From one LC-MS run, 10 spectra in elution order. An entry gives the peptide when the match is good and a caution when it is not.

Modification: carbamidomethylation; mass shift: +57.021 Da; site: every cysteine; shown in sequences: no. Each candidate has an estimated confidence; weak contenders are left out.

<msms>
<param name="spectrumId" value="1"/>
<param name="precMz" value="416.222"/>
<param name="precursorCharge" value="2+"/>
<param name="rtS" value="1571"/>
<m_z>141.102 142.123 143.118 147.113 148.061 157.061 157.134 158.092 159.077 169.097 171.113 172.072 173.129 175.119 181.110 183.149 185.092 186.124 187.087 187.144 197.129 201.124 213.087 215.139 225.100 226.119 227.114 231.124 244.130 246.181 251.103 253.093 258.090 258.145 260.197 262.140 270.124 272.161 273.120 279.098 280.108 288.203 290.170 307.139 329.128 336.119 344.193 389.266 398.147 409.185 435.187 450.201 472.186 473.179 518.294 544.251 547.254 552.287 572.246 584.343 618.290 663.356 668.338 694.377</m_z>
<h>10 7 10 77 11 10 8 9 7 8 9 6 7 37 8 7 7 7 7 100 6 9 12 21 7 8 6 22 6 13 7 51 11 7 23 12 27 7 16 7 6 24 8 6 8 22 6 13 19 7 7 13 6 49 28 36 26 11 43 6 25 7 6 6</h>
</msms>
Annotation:
* 147.113 = y1
* 260.197 = y2
* 694.377 = y6
* 253.093 = b2
* 473.179 = b4
* 572.246 = b5
* 398.147 = b3-H2O
* 225.100 = a2
* 544.251 = a5
* 336.119 = DYG internal
* 435.187 = DYGV internal
Shortlist:
1. HDYGVLK [highly likely]
PTMs: none | Theoretical neutral mass: 830.4287 Da

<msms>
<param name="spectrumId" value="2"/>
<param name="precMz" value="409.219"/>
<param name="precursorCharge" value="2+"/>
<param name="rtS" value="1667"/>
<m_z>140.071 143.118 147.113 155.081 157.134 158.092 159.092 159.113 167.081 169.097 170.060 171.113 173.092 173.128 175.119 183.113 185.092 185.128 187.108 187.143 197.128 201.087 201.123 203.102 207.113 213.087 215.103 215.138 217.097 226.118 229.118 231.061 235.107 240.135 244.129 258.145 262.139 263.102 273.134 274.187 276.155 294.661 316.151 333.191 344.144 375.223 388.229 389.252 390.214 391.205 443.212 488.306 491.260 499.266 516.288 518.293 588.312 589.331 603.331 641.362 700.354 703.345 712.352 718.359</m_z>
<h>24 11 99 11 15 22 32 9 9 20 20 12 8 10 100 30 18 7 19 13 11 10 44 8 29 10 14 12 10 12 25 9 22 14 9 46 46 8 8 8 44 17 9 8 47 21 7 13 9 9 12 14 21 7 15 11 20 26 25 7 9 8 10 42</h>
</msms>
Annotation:
* 147.113 = y1
* 276.155 = y2
* 375.223 = y3
* 488.306 = y4
* 603.331 = y5
* 718.359 = y6
* 215.103 = b2
* 443.212 = b4
* 258.145 = y2-H2O
* 700.354 = y6-H2O
* 187.108 = a2
* 344.144 = DDL internal
Shortlist:
1. VDDLVEK [almost certain]
PTMs: none | Theoretical neutral mass: 816.4229 Da

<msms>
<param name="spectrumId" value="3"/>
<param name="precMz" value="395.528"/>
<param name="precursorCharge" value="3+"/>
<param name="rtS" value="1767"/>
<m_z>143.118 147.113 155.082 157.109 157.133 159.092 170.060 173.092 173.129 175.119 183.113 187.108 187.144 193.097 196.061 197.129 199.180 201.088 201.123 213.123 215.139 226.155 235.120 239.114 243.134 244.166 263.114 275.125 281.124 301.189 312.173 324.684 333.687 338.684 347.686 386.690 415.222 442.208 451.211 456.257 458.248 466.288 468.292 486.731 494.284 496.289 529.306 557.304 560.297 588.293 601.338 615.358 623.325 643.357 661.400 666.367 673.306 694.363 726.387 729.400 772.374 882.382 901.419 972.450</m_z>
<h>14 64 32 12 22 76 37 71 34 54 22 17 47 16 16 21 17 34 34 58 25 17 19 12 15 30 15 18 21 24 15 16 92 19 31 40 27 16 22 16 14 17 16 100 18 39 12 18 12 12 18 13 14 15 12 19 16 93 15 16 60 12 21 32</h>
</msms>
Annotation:
* 213.123 = y2
* 201.088 = b2
* 456.257 = b4
* 557.304 = b5
* 694.363 = b6
* 347.686 = b6 2+
* 972.450 = b8
* 486.731 = b8 2+
* 173.092 = a2
* 529.306 = a5
* 666.367 = a6
* 494.284 = VRTH internal
Shortlist:
1. AEVRTHYDPP [highly likely]
PTMs: none | Theoretical neutral mass: 1183.5622 Da

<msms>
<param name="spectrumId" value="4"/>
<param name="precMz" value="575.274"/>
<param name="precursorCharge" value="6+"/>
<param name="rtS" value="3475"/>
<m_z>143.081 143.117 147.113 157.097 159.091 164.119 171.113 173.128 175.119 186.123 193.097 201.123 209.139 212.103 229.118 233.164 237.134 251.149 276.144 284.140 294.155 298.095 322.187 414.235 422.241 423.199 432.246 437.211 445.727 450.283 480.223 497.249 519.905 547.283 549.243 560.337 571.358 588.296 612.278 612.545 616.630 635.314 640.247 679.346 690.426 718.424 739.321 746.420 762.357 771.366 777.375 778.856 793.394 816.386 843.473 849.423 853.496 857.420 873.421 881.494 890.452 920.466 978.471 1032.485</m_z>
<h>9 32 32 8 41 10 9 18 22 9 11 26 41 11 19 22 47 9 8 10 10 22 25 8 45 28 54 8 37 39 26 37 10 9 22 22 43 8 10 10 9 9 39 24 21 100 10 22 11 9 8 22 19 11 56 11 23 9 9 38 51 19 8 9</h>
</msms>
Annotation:
* 147.113 = y1
* 450.283 = y3
* 679.346 = y5
* 793.394 = y6
* 890.452 = y7
* 445.727 = y7 2+
* 237.134 = b2
* 294.155 = b3
* 423.199 = b4
* 212.103 = b4 2+
* 480.223 = b5
* 640.247 = b6
* 739.321 = b7
* 762.357 = b13 2+
* 771.366 = b19 3+
* 873.421 = y7-NH3
* 437.211 = y7-NH3 2+
* 276.144 = b3-H2O
* 209.139 = a2
* 159.091 = immonium W
Shortlist:
1. HVGEGCVFIHCQVGERPYWKDPNNDFRK as its M+2 isotope [highly likely]
PTMs: only the fixed ones | Theoretical neutral mass: 3443.6040 Da

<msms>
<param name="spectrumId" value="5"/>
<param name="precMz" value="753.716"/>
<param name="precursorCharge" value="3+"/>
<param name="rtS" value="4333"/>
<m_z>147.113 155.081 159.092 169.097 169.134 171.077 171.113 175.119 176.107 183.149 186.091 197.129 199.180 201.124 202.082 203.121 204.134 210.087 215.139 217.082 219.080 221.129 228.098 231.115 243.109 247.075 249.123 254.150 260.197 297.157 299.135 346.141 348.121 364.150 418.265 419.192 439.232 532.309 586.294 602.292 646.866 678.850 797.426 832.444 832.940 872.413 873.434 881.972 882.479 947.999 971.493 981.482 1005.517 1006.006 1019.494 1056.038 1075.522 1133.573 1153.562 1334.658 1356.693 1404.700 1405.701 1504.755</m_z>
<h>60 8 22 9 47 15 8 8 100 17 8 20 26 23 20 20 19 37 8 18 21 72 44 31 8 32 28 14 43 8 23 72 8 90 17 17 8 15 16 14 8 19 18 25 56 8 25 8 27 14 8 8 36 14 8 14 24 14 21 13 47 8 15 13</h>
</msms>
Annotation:
* 147.113 = y1
* 260.197 = y2
* 418.265 = y4
* 532.309 = y5
* 832.444 = y15 2+
* 881.972 = y16 2+
* 249.123 = b2
* 364.150 = b3
* 201.124 = y4-NH3 2+
* 231.115 = b2-H2O
* 346.141 = b3-H2O
* 221.129 = a2
* 348.121 = TDM internal
* 832.940 = y15 2+ M+1
* 882.479 = y16 2+ M+1
Shortlist:
1. FTDMVATAENRQTFINSAIK as its M+2 isotope [about even]
2. FTDMVATAEN[Deamidated]RQTFINSAIK as its M+1 isotope [less likely]
3. FTDMVATAENRQ[Deamidated]TFINSAIK as its M+1 isotope [less likely]
The 1 Da shift has two readings: isotope or deamidation.

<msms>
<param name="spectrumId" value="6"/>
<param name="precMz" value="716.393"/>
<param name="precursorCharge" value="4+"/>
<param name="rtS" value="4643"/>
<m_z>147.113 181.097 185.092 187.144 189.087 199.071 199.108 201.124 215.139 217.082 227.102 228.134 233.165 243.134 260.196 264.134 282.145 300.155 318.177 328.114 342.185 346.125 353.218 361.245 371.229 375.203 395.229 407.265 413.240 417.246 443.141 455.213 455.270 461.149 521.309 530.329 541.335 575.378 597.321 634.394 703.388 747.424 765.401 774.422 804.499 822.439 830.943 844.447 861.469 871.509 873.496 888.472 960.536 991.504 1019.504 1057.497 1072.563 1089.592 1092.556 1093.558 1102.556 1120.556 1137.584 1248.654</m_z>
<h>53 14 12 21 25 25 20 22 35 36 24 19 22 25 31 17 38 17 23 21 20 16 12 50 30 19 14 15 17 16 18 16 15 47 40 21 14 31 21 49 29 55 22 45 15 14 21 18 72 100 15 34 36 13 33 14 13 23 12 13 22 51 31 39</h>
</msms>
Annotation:
* 147.113 = y1
* 260.196 = y2
* 361.245 = y3
* 575.378 = y5
* 747.424 = y7
* 861.469 = y8
* 960.536 = y9
* 1089.592 = y10
* 703.388 = b6
* 774.422 = b7
* 888.472 = b8
* 1019.504 = b9
* 1120.556 = b10
* 1248.654 = b11
* 830.943 = b15 2+
* 844.447 = y8-NH3
* 1072.563 = y10-NH3
* 1102.556 = b10-H2O
* 765.401 = b14-H2O 2+
* 822.439 = b15-NH3 2+
* 1092.556 = a10
* 181.097 = PT-H2O internal
* 187.144 = TI-CO internal
* 189.087 = DT-CO internal
* 199.071 = DT-H2O internal
* 199.108 = PT internal
* 215.139 = TI internal
* 217.082 = DT internal
* 228.134 = QV internal
* 243.134 = IE internal
* 282.145 = PTT-H2O internal
* 300.155 = PTT internal
* 413.240 = PTTI internal
* 455.270 = RQVA internal
* 1093.558 = a10 M+1
Shortlist:
1. FATRQVANMTKPTTIIEVNGDTITIK [almost certain]
PTMs: none | Theoretical neutral mass: 2861.5321 Da

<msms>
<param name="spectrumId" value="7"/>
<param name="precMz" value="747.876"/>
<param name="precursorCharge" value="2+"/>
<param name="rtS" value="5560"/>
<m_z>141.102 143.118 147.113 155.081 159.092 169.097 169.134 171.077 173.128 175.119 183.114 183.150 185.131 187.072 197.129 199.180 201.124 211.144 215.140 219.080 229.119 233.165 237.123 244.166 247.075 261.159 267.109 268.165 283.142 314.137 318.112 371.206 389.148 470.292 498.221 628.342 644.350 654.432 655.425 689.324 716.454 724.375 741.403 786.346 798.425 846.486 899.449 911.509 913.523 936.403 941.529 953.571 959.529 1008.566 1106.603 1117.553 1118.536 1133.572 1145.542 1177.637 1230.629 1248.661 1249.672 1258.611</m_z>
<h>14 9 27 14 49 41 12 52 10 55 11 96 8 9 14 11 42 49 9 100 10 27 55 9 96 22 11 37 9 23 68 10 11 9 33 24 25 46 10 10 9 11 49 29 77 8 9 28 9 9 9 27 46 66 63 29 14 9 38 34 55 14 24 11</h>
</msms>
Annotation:
* 237.123 = y2
* 959.529 = y8
* 1106.603 = y9
* 1177.637 = y10
* 1248.661 = y11
* 247.075 = b2
* 318.112 = b3
* 389.148 = b4
* 1145.542 = b10
* 941.529 = y8-H2O
* 219.080 = a2
Shortlist:
1. DMAAFNERPIIFA [almost certain]
PTMs: none | Theoretical neutral mass: 1493.7337 Da

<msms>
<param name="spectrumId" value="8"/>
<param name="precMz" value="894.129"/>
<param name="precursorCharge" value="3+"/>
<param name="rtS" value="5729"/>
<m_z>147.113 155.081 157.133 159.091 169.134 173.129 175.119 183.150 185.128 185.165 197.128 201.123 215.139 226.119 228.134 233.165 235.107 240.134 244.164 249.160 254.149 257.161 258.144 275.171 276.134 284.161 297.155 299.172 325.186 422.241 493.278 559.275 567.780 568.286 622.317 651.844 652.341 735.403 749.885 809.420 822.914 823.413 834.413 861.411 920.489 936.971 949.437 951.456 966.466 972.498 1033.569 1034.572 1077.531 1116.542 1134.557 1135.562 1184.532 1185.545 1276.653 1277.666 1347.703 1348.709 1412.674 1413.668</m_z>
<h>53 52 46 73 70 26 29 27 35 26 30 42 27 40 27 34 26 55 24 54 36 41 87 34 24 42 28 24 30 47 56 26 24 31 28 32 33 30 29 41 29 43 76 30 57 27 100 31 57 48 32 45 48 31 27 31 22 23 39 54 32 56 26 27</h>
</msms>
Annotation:
* 147.113 = y1
* 275.171 = y2
* 422.241 = y3
* 493.278 = y4
* 622.317 = y5
* 735.403 = y6
* 920.489 = y8
* 1033.569 = y9
* 1276.653 = y11
* 1347.703 = y12
* 834.413 = b8
* 949.437 = b9
* 1077.531 = b10
* 1134.557 = b11
* 567.780 = b11 2+
* 822.914 = b16 2+
* 257.161 = y2-H2O
* 258.144 = y2-NH3
* 1116.542 = b11-H2O
* 559.275 = b11-NH3 2+
* 249.160 = a2
* 228.134 = VAG internal
* 254.149 = GPV internal
* 299.172 = INA internal
* 325.186 = GPVA internal
* 159.091 = immonium W
* 568.286 = b11 2+ M+1
* 823.413 = b16 2+ M+1
* 1034.572 = y9 M+1
* 1135.562 = b11 M+1
* 1277.666 = y11 M+1
* 1348.709 = y12 M+1
Shortlist:
1. LYGRGATDDKGPVAGWINALEAFQK as its M+3 isotope [almost certain]
PTMs: none | Theoretical neutral mass: 2676.3660 Da

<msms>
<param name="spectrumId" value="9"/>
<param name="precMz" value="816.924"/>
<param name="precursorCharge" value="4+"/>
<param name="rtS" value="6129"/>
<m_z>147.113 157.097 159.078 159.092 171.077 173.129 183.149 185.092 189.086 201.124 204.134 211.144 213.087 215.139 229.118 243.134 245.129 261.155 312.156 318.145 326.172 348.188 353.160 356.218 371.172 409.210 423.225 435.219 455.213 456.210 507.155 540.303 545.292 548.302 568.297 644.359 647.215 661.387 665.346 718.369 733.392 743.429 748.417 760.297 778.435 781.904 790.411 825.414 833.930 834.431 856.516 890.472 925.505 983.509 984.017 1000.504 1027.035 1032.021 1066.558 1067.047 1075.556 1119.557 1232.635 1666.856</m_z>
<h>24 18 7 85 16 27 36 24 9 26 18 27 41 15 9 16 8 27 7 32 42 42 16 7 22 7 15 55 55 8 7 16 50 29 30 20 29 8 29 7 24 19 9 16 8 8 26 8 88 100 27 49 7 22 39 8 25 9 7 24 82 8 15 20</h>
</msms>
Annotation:
* 147.113 = y1
* 204.134 = y2
* 261.155 = y3
* 348.188 = y4
* 435.219 = y5
* 548.302 = y6
* 661.387 = y7
* 748.417 = y8
* 733.392 = y14 2+
* 790.411 = y15 2+
* 1666.856 = y16
* 833.930 = y16 2+
* 890.472 = y17 2+
* 983.509 = y18 2+
* 1027.035 = y19 2+
* 1075.556 = y20 2+
* 189.086 = b2
* 1000.504 = b9
* 644.359 = y7-NH3
* 781.904 = y15-NH3 2+
* 825.414 = y16-NH3 2+
* 1066.558 = y20-H2O 2+
* 1067.047 = y20-NH3 2+
* 171.077 = b2-H2O
* 318.145 = b3-H2O
* 157.097 = PS-CO internal
* 173.129 = LS-CO internal
* 183.149 = PL-CO internal
* 185.092 = PS internal
* 201.124 = LS internal
* 211.144 = PL internal
* 213.087 = PD internal
* 215.139 = LE-CO internal
* 229.118 = DL internal
* 243.134 = LE internal
* 245.129 = FP internal
* 326.172 = LPD internal
* 353.160 = PSW-H2O internal
* 356.218 = LEL internal
* 371.172 = PSW internal
* 423.225 = PLPD internal
* 455.213 = PDLE internal
* 568.297 = PDLEL internal
* 665.346 = PLPDLE internal
* 159.092 = immonium W
* 834.431 = y16 2+ M+1
* 984.017 = y18 2+ M+1
Shortlist:
1. STFPLPDLELPSWLSNGNYRVQSILSSGGK as its M+2 isotope [almost certain]
PTMs: none | Theoretical neutral mass: 3261.6670 Da

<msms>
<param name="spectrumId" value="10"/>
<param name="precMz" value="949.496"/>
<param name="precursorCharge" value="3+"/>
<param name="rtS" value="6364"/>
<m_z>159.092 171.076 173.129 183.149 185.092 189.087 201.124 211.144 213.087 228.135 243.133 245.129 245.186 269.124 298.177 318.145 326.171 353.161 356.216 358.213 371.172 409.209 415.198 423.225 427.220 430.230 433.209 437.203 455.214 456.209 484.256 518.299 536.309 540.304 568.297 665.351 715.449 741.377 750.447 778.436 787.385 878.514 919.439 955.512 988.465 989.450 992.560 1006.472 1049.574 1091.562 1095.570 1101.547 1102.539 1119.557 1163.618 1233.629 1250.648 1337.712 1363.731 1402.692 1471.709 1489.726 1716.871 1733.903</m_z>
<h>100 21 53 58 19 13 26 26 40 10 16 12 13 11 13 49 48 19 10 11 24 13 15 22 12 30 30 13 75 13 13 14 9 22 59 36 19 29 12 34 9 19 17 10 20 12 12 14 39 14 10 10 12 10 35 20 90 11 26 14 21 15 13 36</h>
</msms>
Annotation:
* 245.186 = y2
* 715.449 = y6
* 878.514 = y7
* 992.560 = y8
* 1049.574 = y9
* 1163.618 = y10
* 1250.648 = y11
* 1363.731 = y12
* 1733.903 = y15
* 189.087 = b2
* 433.209 = b4
* 1233.629 = y11-NH3
* 1716.871 = y15-NH3
* 171.076 = b2-H2O
* 318.145 = b3-H2O
* 415.198 = b4-H2O
* 1095.570 = b10-H2O
* 298.177 = LPS internal
* 326.171 = LPD internal
* 353.161 = PSW-H2O internal
* 356.216 = LEL internal
* 358.213 = FPL internal
* 371.172 = PSW internal
* 423.225 = PLPD internal
* 427.220 = ELPS internal
* 455.214 = PDLE internal
* 484.256 = LPSW internal
* 536.309 = PLPDL internal
* 568.297 = PDLEL internal
* 665.351 = PLPDLE internal
* 159.092 = immonium W
Shortlist:
1. STFPLPDLELPSWLSNGNYRVQSIL [highly likely]
PTMs: none | Theoretical neutral mass: 2845.4650 Da

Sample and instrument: The biological source of the sample is Equus caballus. The protease here was trypsin. Fragmented using HCD.